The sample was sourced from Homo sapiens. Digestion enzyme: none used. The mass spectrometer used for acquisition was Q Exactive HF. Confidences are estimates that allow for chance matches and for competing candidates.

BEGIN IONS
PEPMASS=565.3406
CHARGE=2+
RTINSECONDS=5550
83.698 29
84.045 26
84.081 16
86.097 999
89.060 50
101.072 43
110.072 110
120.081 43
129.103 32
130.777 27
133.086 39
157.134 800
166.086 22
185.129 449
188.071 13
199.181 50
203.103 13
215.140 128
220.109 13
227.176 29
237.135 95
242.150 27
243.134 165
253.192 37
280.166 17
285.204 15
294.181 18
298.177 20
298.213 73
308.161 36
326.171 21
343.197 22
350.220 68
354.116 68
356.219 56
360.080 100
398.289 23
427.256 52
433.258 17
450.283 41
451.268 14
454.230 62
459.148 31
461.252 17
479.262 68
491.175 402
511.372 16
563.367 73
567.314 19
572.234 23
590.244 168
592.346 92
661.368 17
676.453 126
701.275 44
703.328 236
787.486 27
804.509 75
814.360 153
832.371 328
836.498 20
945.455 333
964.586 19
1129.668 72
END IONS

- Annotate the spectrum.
  166.086 [y1 +F], 294.181 [y2 +K], 450.283 [y3 +R], 563.367 [y4 +L], 676.453 [y5 +L], 804.509 [y6 +Q], 326.171 [b3 +[-17.0265]-QTI], 454.230 [b4 +Q], 567.314 [b5 +L], 836.498 [b7 +LR], 964.586 [b8 +K], 433.258 [y3-NH3], 787.486 [y6-NH3], 308.161 [b3-H2O], 84.045 [a1], 298.177 [a3], 1129.668 [precursor], 343.197 [int. TIQ], 398.289 [int. LRK], 511.372 [int. LLRK], 84.081 [immonium K-NH3], 86.097 [immonium L/I], 101.072 [immonium Q], 120.081 [immonium F]

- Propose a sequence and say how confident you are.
  [-17.0265]-QTIQLLRKF
Reliability: confident
Not ruled out: none

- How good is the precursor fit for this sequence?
  A theoretical m/z of 565.3400 puts the error at +1.0 ppm.

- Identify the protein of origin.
  DEP domain-containing protein 1A (DEPDC1, Q5TB30), residues 71 to 79.

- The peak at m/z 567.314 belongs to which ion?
  The identity of the m/z 567.314 peak is b5: the first 5 residues (QTIQL), charge 1+.

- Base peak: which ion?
  Peak at m/z 86.097, assigned immonium L/I: the immonium ion of leucine or isoleucine.